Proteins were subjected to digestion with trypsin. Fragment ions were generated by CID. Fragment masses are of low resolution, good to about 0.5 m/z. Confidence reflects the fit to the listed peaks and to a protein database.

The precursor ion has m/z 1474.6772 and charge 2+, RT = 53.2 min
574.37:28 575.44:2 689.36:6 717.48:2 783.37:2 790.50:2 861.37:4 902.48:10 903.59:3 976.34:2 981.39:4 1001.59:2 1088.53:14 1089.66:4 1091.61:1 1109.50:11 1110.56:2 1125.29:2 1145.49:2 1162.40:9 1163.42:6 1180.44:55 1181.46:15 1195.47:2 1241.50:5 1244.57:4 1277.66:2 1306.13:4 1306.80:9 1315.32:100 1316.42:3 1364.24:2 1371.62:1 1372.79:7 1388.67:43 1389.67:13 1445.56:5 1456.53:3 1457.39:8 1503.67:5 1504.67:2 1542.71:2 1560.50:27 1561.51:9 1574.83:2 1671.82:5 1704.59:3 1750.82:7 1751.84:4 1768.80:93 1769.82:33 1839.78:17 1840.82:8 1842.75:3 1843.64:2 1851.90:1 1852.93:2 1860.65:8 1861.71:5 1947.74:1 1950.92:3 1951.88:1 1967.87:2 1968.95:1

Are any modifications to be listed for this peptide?
No, none to report.

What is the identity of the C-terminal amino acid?
Arginine, written R.

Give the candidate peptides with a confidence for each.
* GFDPGQDTYQAPPADGSGVSVNVDPNSTR 99%

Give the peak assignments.
574.37: y5 | 575.44: y5 M+1 | 717.48: b7 | 790.50: a8 | 902.48: y8 | 903.59: y8 M+1 | 981.39: b9 | 1001.59: y9 | 1088.53: y10 | 1089.66: y10 M+1 | 1109.50: b10 | 1110.56: b10 M+1 | 1162.40: b11-H2O | 1180.44: b11 | 1181.46: b11 M+1 | 1244.57: y12 | 1277.66: b12 | 1306.13: y26-H2O++ | 1315.32: y26++ | 1372.79: y27++ | 1388.67: y14 | 1389.67: y14 M+1 | 1445.56: b14 | 1503.67: y15 | 1504.67: y15 M+1 | 1560.50: b15 | 1561.51: b15 M+1 | 1671.82: y17 | 1704.59: b17 | 1750.82: y18-H2O | 1768.80: y18 | 1769.82: y18 M+1 | 1839.78: y19 | 1840.82: y19 M+1 | 1842.75: b19-H2O | 1860.65: b19 | 1861.71: b19 M+1 | 1947.74: b20 | 1950.92: y20-NH3 | 1951.88: y20-NH3 M+1 | 1967.87: y20 | 1968.95: y20 M+1